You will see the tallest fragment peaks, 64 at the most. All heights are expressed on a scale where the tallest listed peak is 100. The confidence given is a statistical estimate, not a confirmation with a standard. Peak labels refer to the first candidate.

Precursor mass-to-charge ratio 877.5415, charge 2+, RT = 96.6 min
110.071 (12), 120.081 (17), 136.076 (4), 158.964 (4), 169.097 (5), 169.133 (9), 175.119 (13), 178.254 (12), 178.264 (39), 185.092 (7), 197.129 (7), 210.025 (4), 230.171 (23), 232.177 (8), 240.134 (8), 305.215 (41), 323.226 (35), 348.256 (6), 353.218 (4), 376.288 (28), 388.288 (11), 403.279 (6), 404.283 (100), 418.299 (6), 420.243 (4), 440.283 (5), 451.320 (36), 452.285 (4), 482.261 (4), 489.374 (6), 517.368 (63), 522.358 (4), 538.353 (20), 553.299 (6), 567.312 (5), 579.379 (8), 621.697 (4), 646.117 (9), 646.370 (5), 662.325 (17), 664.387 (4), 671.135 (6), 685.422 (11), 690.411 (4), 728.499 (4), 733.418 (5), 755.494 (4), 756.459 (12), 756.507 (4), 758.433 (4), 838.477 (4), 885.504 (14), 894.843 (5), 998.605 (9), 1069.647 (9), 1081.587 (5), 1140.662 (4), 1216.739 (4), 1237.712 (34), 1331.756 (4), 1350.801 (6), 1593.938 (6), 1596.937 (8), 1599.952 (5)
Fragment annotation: 451.320 -> y1 +K[TMTpro] | 538.353 -> y2 +S | 685.422 -> y3 +F | 756.459 -> y4 +A | 885.504 -> y5 +E | 1140.662 -> y8 +AAL | 1237.712 -> y9 +P | 1350.801 -> y10 +I | 404.283 -> b1 +[TMTpro]-V | 517.368 -> b2 +I | 1216.739 -> b9 | 376.288 -> a1 | 489.374 -> a2 | 169.097 -> internal PA | 240.134 -> internal PAA | 353.218 -> internal IPAA | 482.261 -> internal PAALE | 553.299 -> internal PAALEA | 120.081 -> F immonium | 305.215 -> intact tag
Leading candidate: [TMTpro]-VIPAALEAFSK[TMTpro]
How sure: 0.99
PTMs: a TMTpro tag on the N-terminus and a TMTpro tag on K11 | Calculated mass: 1753.0635 Da | Precursor mass error: +2.8 ppm | Explained intensity: 54% | Bonds covered: 8 of 10 | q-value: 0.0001 | Source protein: Haloacid dehalogenase-like hydrolase domain-containing 5 (Hdhd5, Q91WM2) | Precursor neutral mass: 1753.068 Da | Order taken from the database: A4-L6

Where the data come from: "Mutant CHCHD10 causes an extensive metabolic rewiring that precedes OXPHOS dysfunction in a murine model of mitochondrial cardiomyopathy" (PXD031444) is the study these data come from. Material from Mus musculus was analysed. Sample conditions: material: heart. Enzymatic digestion was performed using trypsin. The spectra come from Orbitrap Fusion Lumos, and fragmentation was by HCD.